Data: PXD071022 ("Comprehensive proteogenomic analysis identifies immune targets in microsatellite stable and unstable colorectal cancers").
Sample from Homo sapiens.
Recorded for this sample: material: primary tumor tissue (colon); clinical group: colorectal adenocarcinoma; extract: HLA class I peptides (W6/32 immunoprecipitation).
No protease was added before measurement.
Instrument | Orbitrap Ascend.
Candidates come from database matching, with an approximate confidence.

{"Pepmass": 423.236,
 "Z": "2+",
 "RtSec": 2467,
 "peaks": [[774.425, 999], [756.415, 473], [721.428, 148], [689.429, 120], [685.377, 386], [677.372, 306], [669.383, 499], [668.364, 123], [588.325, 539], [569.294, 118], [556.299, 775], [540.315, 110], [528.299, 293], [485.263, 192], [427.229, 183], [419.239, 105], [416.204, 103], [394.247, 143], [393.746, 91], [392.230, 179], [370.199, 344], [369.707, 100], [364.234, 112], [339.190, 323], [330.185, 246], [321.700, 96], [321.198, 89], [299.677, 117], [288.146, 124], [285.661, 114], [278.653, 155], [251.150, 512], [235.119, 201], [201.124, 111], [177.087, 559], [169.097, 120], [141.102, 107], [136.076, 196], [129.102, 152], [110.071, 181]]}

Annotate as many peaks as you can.
774.43 (y7), 556.30 (b5), 177.09 (y2), 251.15 (int(HL)), 669.38 (b6), 756.42 (b7), 685.38 (int(PHLHLS)), 339.19 (y6++), 677.37 (y6), 330.19 (y6-H2O++), 235.12 (int(PH)), 485.26 (int(PHLH)), 427.23 (y4), 110.07 (immonium H), 278.65 (b5++), 288.15 (b3-H2O), 169.10 (b2), 364.23 (int(LHL)), 201.12 (int(LS)), 540.32 (y5), 141.10 (a2), 419.24 (b4), 369.71 (b7-H2O++)

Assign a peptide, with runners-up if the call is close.
APHLHLSA
Confidence: 99%
Alternative assignments: none found

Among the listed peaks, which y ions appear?
y2, y4, y5, y6 and y7.

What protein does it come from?
Kallikrein-10 (KLK10, O43240), residues 3 to 10.

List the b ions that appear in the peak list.
b2, b4, b5, b6 and b7.

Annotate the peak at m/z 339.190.
The m/z 339.190 peak is y6++, meaning the last 6 residues (HLHLSA), charge 2+.